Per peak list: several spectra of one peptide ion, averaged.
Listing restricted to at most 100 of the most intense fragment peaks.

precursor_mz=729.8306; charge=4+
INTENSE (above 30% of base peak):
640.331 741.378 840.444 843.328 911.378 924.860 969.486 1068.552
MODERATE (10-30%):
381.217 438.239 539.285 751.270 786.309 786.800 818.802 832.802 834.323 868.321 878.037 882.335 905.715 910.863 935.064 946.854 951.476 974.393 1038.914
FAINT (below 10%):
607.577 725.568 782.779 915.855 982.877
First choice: LATDGTGDHHGWYC[Carbamidomethyl]NYVEVTTTGPHK
Match probability: 90%
Mods: carbamidomethylation on C14
Formula: C127H182N36O42S
Calculated mass: 2915.2933 Da
Matched intensity: 80%
What each peak is: y3 at 381.217 | y4 at 438.239 | y5 at 539.285 | y6 at 640.331 | precursor-NH3++++ at 725.568 | y7 at 741.378 | b14++ at 786.309 | b14++ 13C at 786.800 | b15-H2O++ at 834.323 | y8 at 840.444 | b15++ at 843.328 | y24+++ at 911.378 | b16-H2O++ at 915.855 | b16++ at 924.860 | y25+++ at 935.064 | y9-H2O at 951.476 | y9 at 969.486 | b17++ at 974.393 | b18++ at 1038.914 | y10 at 1068.552

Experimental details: The sample under study is from Zea mays. Fragmentation | CID.